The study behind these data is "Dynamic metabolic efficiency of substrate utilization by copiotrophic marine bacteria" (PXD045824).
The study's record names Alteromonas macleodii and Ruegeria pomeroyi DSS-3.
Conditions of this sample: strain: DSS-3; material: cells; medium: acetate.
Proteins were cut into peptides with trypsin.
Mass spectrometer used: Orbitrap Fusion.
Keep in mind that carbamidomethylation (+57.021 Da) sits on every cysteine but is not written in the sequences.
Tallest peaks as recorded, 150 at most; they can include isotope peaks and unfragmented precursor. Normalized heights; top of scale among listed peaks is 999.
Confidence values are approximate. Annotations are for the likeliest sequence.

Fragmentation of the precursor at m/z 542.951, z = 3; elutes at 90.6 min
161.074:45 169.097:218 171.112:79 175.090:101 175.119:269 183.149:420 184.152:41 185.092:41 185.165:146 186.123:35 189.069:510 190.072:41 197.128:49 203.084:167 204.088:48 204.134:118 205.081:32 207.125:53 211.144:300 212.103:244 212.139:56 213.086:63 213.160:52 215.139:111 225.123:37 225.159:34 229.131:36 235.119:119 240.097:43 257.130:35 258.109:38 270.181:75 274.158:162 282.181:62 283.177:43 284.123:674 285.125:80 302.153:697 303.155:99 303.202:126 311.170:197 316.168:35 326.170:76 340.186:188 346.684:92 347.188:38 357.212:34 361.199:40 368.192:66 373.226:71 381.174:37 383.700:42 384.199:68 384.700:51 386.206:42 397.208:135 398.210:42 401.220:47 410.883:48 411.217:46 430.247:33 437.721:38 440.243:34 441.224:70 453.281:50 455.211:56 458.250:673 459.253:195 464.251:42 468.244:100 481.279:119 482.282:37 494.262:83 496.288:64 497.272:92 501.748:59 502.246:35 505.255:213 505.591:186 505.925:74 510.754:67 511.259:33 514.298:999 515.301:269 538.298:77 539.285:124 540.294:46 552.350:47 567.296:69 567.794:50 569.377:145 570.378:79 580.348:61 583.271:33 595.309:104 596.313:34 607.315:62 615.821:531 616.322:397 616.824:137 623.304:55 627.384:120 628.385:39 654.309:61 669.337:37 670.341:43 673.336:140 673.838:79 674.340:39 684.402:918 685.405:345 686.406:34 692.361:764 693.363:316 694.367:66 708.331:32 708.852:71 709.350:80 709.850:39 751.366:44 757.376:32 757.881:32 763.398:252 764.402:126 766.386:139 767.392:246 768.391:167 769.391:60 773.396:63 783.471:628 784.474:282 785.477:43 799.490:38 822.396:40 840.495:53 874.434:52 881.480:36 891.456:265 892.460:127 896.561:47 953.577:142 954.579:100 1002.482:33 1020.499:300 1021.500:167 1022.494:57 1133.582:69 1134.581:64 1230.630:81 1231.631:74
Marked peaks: y1 = 175.119, y2 = 361.199, y3 = 458.250, y4 = 595.309, y5 = 692.361, y5(2+) = 346.684, y6 = 763.398, y7 = 891.456, y8 = 1020.499, y8(2+) = 510.754, y9 = 1133.582, y9(2+) = 567.296, y10 = 1230.630, y10(2+) = 615.821, y11(2+) = 673.336, y12(2+) = 708.852, y13(2+) = 757.376, y13(3+) = 505.255, b2 = 211.144, b3 = 282.181, b4 = 397.208, b5 = 494.262, y3-H2O = 440.243, y3-NH3 = 441.224, y7-NH3 = 874.434, y7-NH3(2+) = 437.721, y8-H2O = 1002.482, y8-H2O(2+) = 501.748, a2 = 183.149, PAD internal = 284.123, DPL internal = 326.170, PLE internal = 340.186, PADP internal = 381.174, DPLE internal = 455.211, PLEQ internal = 468.244, PLEQA internal = 539.285, PADPLE internal = 623.304, a2 isotope = 184.152, PAD internal isotope = 285.125, y5(2+) isotope = 347.188, b4 isotope = 398.210, y3 isotope = 459.253, y8-H2O(2+) isotope = 502.246, y13(3+) isotope = 505.591, y13(3+) 2nd isotope = 505.925, y8(2+) isotope = 511.259, y9(2+) isotope = 567.794, y4 isotope = 596.313, y10(2+) isotope = 616.322, y10(2+) 2nd isotope = 616.824, y11(2+) isotope = 673.838, y11(2+) 2nd isotope = 674.340, y5 isotope = 693.363, y5 2nd isotope = 694.367, y12(2+) isotope = 709.350, y12(2+) 2nd isotope = 709.850, y13(2+) isotope = 757.881, y6 isotope = 764.402, y7 isotope = 892.460, y8 isotope = 1021.500, y9 isotope = 1134.581, y10 isotope = 1231.631
Candidates, best first: {"LPADPLEQAPHPWR": "confident"}
Elemental formula: C75H111N21O20; Calculated monoisotopic mass: 1625.8314 Da; Bonds covered: 13 of 13; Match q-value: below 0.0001; Source protein: 2`,3`-cyclic-nucleotide 2`-phosphodiesterase, putative (SPO3542, Q5LMM1)
Further peaks fit a co-eluting peptide: ELGVDPIALR (2+, m/z 541.81): y5 = 569.377, y6 = 684.402, y7 = 783.471, y8 = 840.495, y9 = 953.577